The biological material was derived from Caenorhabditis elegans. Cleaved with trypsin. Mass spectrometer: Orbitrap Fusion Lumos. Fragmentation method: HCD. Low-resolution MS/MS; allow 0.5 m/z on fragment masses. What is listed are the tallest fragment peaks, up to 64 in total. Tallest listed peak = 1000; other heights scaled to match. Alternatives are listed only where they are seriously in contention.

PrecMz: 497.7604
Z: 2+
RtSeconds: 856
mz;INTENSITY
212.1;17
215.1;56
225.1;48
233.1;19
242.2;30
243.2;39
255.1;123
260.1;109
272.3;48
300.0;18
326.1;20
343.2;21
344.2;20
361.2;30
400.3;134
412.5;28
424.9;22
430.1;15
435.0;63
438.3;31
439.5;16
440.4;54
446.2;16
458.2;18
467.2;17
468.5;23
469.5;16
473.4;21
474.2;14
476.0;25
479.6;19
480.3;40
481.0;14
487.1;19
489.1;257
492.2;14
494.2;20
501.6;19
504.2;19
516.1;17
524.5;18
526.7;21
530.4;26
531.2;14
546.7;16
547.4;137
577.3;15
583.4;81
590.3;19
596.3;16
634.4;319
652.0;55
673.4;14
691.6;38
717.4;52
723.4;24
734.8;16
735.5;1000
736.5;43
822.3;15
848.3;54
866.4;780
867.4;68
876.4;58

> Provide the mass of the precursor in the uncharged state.
993.506 Da = 2 × (m/z − 1.00728).

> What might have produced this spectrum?
1) KMTSFGAPR (99%)

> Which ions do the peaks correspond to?
242.2 is b2-H2O, 243.2 is b2-NH3, 255.1 is y2-NH3, 260.1 is b2, 272.3 is y2, 361.2 is b3, 400.3 is y4, 489.1 is precursor-H2O^2+, 530.4 is y5-NH3, 547.4 is y5, 634.4 is y6, 717.4 is y7-H2O, 723.4 is b7, 735.5 is y7, 736.5 is y7 isotope, 866.4 is y8, 867.4 is y8 isotope

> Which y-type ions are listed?
y2, y4, y5, y6, y7 and y8.

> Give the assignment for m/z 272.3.
What appears at m/z 272.3 is y2, namely the last 2 residues (PR), charge 1+.